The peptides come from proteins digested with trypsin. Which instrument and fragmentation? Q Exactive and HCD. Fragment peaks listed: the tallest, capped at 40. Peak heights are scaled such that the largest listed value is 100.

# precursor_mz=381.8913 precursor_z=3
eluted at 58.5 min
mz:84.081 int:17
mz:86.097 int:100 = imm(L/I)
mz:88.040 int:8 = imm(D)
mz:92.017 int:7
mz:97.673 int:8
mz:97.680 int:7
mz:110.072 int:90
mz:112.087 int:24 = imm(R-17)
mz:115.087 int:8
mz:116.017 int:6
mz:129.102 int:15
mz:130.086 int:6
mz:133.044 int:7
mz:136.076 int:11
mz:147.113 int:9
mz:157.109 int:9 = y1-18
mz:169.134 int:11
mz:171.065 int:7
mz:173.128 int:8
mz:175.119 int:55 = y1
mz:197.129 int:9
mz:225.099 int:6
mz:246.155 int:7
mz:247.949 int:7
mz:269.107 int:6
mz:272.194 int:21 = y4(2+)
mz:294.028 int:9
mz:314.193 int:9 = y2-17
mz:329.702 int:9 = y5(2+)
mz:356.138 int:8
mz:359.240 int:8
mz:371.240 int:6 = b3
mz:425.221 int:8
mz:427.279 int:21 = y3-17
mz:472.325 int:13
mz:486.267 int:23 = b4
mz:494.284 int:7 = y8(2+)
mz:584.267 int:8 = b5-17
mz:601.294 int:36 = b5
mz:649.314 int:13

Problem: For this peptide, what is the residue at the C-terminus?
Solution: The residue is arginine (R).

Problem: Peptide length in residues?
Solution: A total of 9 residues.

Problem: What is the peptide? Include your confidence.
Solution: RTLDDVLRR, probability 99%

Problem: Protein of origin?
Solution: Uncharacterized protein (LtaPh_3618400, A0A640KW77, Leishmania tarentolae), residues 390 to 398.

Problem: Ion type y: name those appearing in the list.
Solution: y1, y4, y5 and y8.

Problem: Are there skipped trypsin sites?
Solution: 2 in total, after R1 and R8.

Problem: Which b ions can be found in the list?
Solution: b3, b4 and b5.